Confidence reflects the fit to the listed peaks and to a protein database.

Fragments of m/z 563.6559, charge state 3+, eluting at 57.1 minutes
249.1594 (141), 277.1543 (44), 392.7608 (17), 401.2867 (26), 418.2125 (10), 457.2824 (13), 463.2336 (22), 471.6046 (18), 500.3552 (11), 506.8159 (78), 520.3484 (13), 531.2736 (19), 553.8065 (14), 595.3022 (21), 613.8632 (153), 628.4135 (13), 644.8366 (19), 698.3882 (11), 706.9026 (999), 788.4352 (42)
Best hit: LYWVDVERQVLLR
Probability: 0.99
Calculated mass: 1687.9410 Da | Explained intensity: 98% | Backbone bonds with an ion: 9 of 12 | Taxon: Mus musculus | Observed mass: 1687.946 Da | Order taken from the database: V4-D5, L11-R13
Ion assignments: 249.1594 (a2), 277.1543 (b2), 392.7608 (y6^2+), 401.2867 (y3), 457.2824 (y7^2+), 463.2336 (b3), 471.6046 (y11^3+), 500.3552 (y4), 506.8159 (y8^2+), 531.2736 (b8^2+), 595.3022 (b9^2+), 613.8632 (y10^2+), 628.4135 (y5), 644.8366 (b10^2+), 698.3882 (y11-NH3^2+), 706.9026 (y11^2+), 788.4352 (y12^2+)

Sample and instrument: Sample origin: Mus musculus. Recorded for this sample: genotype: humanized sickle cell disease (Townes); material: urinary exosomes. Digested with trypsin. Spectra were recorded on LTQ Orbitrap using CID fragmentation.